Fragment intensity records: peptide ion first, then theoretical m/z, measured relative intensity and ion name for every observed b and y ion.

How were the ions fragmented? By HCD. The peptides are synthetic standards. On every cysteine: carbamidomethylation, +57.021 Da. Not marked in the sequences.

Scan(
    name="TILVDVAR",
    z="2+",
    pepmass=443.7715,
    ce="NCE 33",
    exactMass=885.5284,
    ms2=[(672.404,1.000,"y6+"),(215.139,0.370,"b2+"),(460.251,0.329,"y4+"),(559.320,0.290,"y5+"),(175.119,0.220,"y1+"),(345.224,0.201,"y3+"),(328.223,0.034,"b3+")]
)

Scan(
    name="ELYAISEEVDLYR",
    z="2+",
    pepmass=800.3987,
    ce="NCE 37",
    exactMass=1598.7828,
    ms2=[(1010.479,1.000,"y8+"),(451.266,0.591,"y3+"),(243.134,0.554,"b2+"),(1123.563,0.382,"y9+"),(1194.600,0.319,"y10+"),(175.119,0.262,"y1+"),(406.197,0.240,"b3+"),(794.404,0.212,"y6+"),(665.362,0.184,"y5+"),(923.447,0.159,"y7+"),(1357.663,0.130,"y11+"),(566.293,0.129,"y4+"),(477.234,0.101,"b4+"),(338.182,0.101,"y2+")]
)

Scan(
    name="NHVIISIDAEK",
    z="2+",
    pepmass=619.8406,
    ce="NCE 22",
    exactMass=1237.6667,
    ms2=[(987.572,1.000,"y9+"),(252.109,0.969,"b2+"),(888.504,0.965,"y8+"),(351.178,0.758,"b3+"),(775.420,0.344,"y7+"),(464.262,0.229,"b4+"),(562.819,0.228,"y10++"),(662.336,0.221,"y6+"),(577.346,0.138,"b5+"),(347.193,0.120,"y3+"),(1092.568,0.084,"b10+"),(892.489,0.080,"b8+"),(147.113,0.069,"y1+"),(462.219,0.054,"y4+"),(575.304,0.036,"y5+"),(963.526,0.034,"b9+"),(664.378,0.021,"b6+"),(446.748,0.017,"b8++"),(276.155,0.016,"y2+")]
)

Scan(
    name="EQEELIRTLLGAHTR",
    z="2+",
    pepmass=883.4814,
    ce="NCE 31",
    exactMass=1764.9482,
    ms2=[(818.960,1.000,"y14++"),(690.410,0.818,"y12++"),(175.119,0.813,"y1+"),(625.888,0.592,"y11++"),(868.500,0.429,"y8+"),(754.931,0.351,"y13++"),(541.284,0.338,"y5+"),(1353.737,0.245,"b12+"),(767.452,0.210,"y7+"),(654.368,0.196,"y6+"),(276.167,0.180,"y2+"),(796.426,0.179,"b14++"),(258.108,0.169,"b2+"),(413.226,0.153,"y3+"),(1591.844,0.153,"b14+"),(516.194,0.136,"b4+"),(745.902,0.123,"b13++"),(1225.679,0.122,"b10+"),(898.463,0.120,"b7+"),(629.278,0.108,"b5+"),(484.263,0.098,"y4+"),(569.346,0.085,"y10++"),(387.151,0.080,"b3+"),(1490.796,0.079,"b13+"),(1282.700,0.061,"b11+"),(512.804,0.057,"y9++"),(999.511,0.051,"b8+"),(1112.595,0.050,"b9+"),(742.362,0.049,"b6+"),(500.259,0.033,"b8++"),(1137.685,0.032,"y10+")]
)

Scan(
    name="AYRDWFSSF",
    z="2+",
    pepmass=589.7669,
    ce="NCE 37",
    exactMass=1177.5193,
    ms2=[(166.086,1.000,"y1+"),(253.118,0.448,"y2+"),(692.315,0.341,"b5+"),(506.236,0.312,"b4+"),(839.383,0.239,"b6+"),(235.108,0.180,"b2+"),(926.416,0.168,"b7+"),(391.209,0.093,"b3+"),(1013.448,0.084,"b8+"),(944.426,0.032,"y7+")]
)

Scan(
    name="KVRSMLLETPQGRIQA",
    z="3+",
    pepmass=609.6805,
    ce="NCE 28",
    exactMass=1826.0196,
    ms2=[(769.432,1.000,"y7+"),(385.219,0.894,"y7++"),(529.805,0.500,"b9++"),(479.281,0.277,"b8++"),(957.555,0.194,"b8+"),(414.760,0.188,"b7++"),(1058.603,0.167,"b9+"),(435.743,0.166,"y8++"),(870.479,0.153,"y8+"),(544.320,0.149,"y5+"),(715.428,0.131,"b6+"),(672.379,0.124,"y6+"),(828.512,0.117,"b7+"),(999.522,0.082,"y9+"),(358.218,0.082,"b6++"),(805.464,0.052,"b14++"),(722.385,0.048,"y13++"),(748.922,0.038,"b13++"),(602.344,0.027,"b5+"),(642.361,0.024,"b11++"),(578.331,0.019,"b10++"),(336.693,0.015,"y6++"),(218.114,0.014,"y2+")]
)

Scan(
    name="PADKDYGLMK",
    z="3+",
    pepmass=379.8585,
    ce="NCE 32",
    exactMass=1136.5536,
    ms2=[(147.113,1.000,"y1+"),(278.153,0.636,"y2+"),(448.259,0.367,"y4+"),(726.349,0.271,"y6+"),(611.322,0.260,"y5+"),(169.097,0.199,"b2+"),(284.124,0.191,"b3+"),(427.726,0.131,"y7++"),(264.127,0.122,"b5++"),(747.331,0.104,"b7+"),(527.246,0.093,"b5+"),(860.415,0.092,"b8+"),(485.239,0.087,"y8++"),(520.758,0.075,"y9++"),(391.237,0.066,"y3+"),(854.444,0.056,"y7+"),(374.169,0.036,"b7++"),(969.471,0.033,"y8+"),(345.658,0.029,"b6++"),(690.309,0.028,"b6+"),(306.165,0.022,"y5++")]
)